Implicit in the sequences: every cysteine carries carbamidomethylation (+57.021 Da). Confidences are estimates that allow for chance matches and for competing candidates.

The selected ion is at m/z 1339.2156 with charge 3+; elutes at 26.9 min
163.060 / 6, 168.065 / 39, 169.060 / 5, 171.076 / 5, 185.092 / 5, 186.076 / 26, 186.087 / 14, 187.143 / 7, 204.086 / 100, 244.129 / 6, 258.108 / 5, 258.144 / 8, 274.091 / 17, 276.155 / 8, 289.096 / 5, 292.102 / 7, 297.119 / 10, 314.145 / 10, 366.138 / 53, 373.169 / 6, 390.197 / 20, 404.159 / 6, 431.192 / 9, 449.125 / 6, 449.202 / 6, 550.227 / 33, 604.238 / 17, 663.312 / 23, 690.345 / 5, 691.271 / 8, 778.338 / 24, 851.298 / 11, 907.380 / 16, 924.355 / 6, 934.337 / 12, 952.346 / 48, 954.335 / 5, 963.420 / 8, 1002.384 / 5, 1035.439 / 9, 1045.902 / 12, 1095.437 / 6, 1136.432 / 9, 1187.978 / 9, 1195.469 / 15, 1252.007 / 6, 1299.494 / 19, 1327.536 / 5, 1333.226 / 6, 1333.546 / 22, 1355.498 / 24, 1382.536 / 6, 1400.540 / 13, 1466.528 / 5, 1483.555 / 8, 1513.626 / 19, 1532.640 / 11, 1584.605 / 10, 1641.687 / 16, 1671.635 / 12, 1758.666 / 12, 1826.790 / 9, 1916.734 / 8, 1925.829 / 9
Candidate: KDCAESCTPSYTLQGQVSSGTSSTQCCQEDLCNEK, 99%
Theoretical neutral mass: 4014.6282 Da | Bonds covered: 28 of 34 | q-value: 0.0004 | Observed mass: 4014.625 Da | Order not shown by the fragments: K1-D2, A4-E5, P9-S10, G15-Q16, G20-T21, E34-K35
Annotation: 276.155 is y2; 390.197 is y3; 550.227 is y4; 663.312 is y5; 778.338 is y6; 907.380 is y7; 1035.439 is y8; 1195.469 is y9; 1355.498 is y10; 1483.555 is y11; 1584.605 is y12; 1671.635 is y13; 1758.666 is y14; 1916.734 is y16; 1002.384 is y17(2+); 1045.902 is y18(2+); 1095.437 is y19(2+); 1187.978 is y21(2+); 1252.007 is y22(2+); 1532.640 is y27(2+); 244.129 is b2; 404.159 is b3; 604.238 is b5; 691.271 is b6; 851.298 is b7; 952.346 is b8; 1136.432 is b10; 1299.494 is b11; 1400.540 is b12; 1513.626 is b13; 1641.687 is b14; 1925.829 is b17; 963.420 is b17(2+); 258.144 is y2-H2O; 373.169 is y3-NH3; 1466.528 is y11-NH3; 934.337 is b8-H2O; 1382.536 is b12-H2O; 924.355 is a8; 1333.546 is parent-NH3(3+); 185.092 is PS internal; 186.087 is QG internal; 258.108 is QE internal; 289.096 is QC internal; 314.145 is QGQ internal; 449.125 is QCC internal; 449.202 is TPSY internal; 690.345 is PSYTLQ internal

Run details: Digestion protease: trypsin. The spectra were recorded with HCD fragmentation.